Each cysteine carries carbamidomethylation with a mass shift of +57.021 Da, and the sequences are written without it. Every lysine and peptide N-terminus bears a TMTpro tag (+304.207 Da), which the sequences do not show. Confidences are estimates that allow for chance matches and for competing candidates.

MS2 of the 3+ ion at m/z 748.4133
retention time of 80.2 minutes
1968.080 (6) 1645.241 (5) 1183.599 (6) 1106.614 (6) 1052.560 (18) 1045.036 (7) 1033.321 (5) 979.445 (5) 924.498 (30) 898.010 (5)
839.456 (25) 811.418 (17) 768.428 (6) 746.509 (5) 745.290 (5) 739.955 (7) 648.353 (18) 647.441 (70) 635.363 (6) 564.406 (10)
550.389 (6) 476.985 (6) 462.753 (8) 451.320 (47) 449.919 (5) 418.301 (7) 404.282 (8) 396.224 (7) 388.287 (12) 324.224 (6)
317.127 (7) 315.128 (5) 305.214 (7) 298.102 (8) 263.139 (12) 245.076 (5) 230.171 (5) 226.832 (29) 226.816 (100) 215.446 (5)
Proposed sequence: VT[+27.9949]DYLQMGQEVPVK (probable, 90%)
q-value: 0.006
What each peak is: 245.076 (internal T[+27.9949]D), 305.214 (whole tag), 315.128 (internal GQE), 317.127 (internal QMG), 324.224 (y3^2+), 404.282 (b1), 451.320 (y1), 550.389 (y2), 647.441 (y3), 648.353 (b3), 746.509 (y4), 811.418 (b4), 924.498 (b5), 1052.560 (b6), 1183.599 (b7)

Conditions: The peptides result from digestion with trypsin. Mass spectrometer: Orbitrap Fusion Lumos.